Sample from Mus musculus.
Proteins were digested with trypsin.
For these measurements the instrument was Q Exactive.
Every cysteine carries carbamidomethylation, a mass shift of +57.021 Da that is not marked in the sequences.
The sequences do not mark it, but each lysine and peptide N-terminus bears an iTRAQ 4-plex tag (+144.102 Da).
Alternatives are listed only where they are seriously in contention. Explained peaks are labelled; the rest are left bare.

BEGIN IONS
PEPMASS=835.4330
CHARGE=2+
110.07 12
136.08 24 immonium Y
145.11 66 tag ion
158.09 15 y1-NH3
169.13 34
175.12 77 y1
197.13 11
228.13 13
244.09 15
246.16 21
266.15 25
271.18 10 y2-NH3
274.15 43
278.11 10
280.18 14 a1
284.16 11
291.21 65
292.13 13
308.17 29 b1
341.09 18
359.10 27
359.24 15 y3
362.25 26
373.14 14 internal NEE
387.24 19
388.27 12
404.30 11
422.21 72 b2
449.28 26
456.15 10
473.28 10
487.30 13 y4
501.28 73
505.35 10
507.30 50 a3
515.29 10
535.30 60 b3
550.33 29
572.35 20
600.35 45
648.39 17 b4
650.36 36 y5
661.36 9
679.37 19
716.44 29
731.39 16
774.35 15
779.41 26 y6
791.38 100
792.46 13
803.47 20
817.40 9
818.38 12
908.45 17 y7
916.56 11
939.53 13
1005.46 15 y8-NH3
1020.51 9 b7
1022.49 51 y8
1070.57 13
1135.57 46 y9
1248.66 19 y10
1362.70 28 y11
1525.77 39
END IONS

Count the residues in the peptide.
The peptide is 12 residues long.

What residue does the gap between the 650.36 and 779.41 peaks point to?
It works out to 129.05, which fits glutamate (E) (residue mass 129.04).

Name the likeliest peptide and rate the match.
1. YNLLNEEYQALR: 99%

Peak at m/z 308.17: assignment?
Peak m/z 308.17 -> b1: the first residue (Y), charge 1+.

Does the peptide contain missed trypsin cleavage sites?
No missed sites.